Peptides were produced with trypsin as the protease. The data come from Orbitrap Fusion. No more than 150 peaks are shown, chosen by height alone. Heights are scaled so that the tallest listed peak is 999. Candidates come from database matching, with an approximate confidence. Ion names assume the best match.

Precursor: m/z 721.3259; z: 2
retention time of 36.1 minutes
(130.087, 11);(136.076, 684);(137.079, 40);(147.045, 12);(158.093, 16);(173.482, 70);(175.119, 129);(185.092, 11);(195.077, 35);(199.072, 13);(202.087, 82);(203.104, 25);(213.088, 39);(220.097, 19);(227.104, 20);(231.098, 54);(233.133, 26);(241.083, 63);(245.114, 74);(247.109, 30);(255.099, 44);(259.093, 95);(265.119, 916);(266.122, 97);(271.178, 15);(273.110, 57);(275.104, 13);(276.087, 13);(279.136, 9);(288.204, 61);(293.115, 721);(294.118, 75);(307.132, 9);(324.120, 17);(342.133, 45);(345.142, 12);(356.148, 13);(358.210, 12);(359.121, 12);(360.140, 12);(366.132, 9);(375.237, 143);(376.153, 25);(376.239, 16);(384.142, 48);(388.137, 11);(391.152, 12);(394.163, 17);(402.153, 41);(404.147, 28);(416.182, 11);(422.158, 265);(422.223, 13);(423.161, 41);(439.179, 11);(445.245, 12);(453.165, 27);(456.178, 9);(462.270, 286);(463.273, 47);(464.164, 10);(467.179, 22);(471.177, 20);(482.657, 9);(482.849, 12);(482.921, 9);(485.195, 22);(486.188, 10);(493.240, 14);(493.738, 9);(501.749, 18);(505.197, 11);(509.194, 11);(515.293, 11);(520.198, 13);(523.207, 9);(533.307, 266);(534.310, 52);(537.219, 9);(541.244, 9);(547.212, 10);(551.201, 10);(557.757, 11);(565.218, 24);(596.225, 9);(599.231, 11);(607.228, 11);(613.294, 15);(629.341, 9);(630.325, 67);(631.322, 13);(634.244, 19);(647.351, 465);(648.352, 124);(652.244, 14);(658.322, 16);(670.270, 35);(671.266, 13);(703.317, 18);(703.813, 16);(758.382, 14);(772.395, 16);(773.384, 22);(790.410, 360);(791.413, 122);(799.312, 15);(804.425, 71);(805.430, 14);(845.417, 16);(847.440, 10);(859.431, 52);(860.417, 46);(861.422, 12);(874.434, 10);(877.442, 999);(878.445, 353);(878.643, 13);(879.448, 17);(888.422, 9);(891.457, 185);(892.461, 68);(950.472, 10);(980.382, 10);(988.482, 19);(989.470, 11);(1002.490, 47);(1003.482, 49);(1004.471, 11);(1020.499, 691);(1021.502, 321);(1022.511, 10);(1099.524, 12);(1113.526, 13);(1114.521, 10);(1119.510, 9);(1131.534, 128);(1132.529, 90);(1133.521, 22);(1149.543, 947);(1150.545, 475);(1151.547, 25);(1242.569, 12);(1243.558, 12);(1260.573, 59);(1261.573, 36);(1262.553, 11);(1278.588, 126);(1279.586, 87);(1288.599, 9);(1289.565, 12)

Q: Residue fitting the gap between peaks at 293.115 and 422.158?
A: Difference 129.043, in line with glutamate (E) (residue mass 129.043).

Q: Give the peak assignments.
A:
mz,ion
877.442,y8
1149.543,y10
265.119,a2
293.115,b2
1020.499,y9
136.076,Y immonium
1150.545,y10 isotope
647.351,y6
790.410,y7
878.445,y8 isotope
1021.502,y9 isotope
462.270,y4
533.307,y5
422.158,b3
375.237,y3
175.119,y1
1131.534,y10-H2O
1278.588,y11
648.352,y6 isotope
791.413,y7 isotope
266.122,a2 isotope
259.093,internal EE
1132.529,y10-H2O isotope
1279.586,y11 isotope
294.118,b2 isotope
245.114,internal EE[Methyl]-CO
630.325,y6-NH3
241.083,internal EE-H2O
288.204,y2
1260.573,y11-H2O
273.110,internal EE[Methyl]
231.098,internal E[Methyl]S
859.431,y8-H2O
534.310,y5 isotope
1003.482,y9-NH3
384.142,internal EEE[Methyl]-H2O
1002.490,y9-H2O
463.273,y4 isotope
860.417,y8-NH3
342.133,internal EE[Methyl]S-H2O
255.099,internal EE[Methyl]-H2O
402.153,internal EEE[Methyl]
423.161,b3 isotope
137.079,Y immonium isotope
213.088,internal E[Methyl]S-H2O
1261.573,y11-H2O isotope
404.147,b3-H2O
203.104,internal E[Methyl]S-CO
1151.547,y10 2nd isotope
565.218,b4
773.384,y7-NH3
634.244,b5-H2O
501.749,y9-H2O++
879.448,y8 2nd isotope
394.163,a3
376.239,y3 isotope
772.395,y7-H2O
158.093,y1-NH3
271.178,y2-NH3
652.244,b5
275.104,b2-H2O
358.210,y3-NH3
360.140,internal EE[Methyl]S
445.245,y4-NH3
861.422,y8-NH3 isotope
345.142,internal SE[Methyl]N
515.293,y5-H2O
416.182,internal SE[Methyl]NA
1022.511,y9 2nd isotope
980.382,b8
547.212,b4-H2O
537.219,a4
629.341,y6-H2O

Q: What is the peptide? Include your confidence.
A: YEEE[Methyl]SE[Methyl]NASSLR, high, 90%

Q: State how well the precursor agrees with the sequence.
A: Using the theoretical m/z of 721.3257, one obtains an error of +0.3 ppm.